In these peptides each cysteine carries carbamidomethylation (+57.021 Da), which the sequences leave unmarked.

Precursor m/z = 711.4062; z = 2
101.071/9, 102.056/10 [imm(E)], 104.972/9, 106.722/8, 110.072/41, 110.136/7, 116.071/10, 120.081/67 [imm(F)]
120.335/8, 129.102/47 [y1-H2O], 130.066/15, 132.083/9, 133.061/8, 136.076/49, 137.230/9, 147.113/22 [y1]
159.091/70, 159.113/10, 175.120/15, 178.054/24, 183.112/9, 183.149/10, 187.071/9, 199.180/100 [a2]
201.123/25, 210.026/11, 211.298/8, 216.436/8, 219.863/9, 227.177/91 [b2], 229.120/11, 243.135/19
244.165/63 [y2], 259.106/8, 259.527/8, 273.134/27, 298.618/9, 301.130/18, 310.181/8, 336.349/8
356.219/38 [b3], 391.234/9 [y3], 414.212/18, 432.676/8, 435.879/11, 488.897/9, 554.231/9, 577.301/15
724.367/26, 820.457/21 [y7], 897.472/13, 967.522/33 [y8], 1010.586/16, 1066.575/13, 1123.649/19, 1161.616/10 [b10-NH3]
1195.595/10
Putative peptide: LLEVFSVDKFPK (99%)
PTMs: none | Calculated mass: 1420.7966 Da | Precursor mass error: +0.9 ppm | Matched intensity: 43% | Cleavages seen: 7 of 11 | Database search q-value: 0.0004 | Order not fixed by the main ion series: S6-K9

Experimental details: The proteins were cleaved with trypsin. Acquisition was done on Orbitrap Fusion. Charge deconvolution was applied to those fragments whose charge was readable.